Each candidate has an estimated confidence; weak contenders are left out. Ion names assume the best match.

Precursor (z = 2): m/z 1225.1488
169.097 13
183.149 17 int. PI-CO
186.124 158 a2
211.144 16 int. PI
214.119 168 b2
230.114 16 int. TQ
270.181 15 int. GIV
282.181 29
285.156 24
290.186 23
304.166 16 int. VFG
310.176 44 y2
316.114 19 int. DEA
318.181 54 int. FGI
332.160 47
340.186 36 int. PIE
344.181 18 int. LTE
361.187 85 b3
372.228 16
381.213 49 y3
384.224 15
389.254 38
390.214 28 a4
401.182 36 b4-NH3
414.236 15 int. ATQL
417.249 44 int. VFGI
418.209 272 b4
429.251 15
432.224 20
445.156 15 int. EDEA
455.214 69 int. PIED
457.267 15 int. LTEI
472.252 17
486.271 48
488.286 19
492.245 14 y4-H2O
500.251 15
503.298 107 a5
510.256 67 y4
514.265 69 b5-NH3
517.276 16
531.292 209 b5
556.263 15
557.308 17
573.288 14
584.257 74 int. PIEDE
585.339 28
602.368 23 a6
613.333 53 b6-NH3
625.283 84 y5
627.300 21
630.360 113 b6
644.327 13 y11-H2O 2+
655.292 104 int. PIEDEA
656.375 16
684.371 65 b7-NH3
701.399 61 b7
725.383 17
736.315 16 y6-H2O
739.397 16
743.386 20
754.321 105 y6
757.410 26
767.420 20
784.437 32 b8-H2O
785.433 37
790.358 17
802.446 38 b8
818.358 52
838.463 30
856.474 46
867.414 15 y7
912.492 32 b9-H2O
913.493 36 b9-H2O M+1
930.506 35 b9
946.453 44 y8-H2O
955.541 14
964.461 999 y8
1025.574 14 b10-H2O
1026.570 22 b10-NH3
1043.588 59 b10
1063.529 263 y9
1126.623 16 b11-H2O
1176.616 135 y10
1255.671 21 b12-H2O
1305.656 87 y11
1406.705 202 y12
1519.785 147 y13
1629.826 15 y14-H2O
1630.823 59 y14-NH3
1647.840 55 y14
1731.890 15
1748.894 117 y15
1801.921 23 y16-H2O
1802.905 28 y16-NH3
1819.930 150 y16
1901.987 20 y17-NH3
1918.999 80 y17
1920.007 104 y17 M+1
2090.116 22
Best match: NVFGIVATQLTEIVPIEDEAYK
Certainty: 99%
Formula: C112H177N25O36
Explained intensity: 87%
Protein match: F-BAR domain-containing protein (EHI_065490, B1N368)
Protein positions: 233-254
Protein's organism: Entamoeba histolytica
Precursor neutral mass: 2448.283 Da
Order taken from the database: N1-V2, Y21-K22

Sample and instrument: Source organism: Entamoeba histolytica HM-1:IMSS. Sample details: strain: HM-1:IMSS; material: trophozoites; genotype: HA-EhRacM overexpression; treatment: DSP crosslinking; medium: BIS medium; extract: anti-HA co-immunoprecipitation eluate. The digesting enzyme was trypsin. Mass spectrometer used: Orbitrap Fusion Lumos.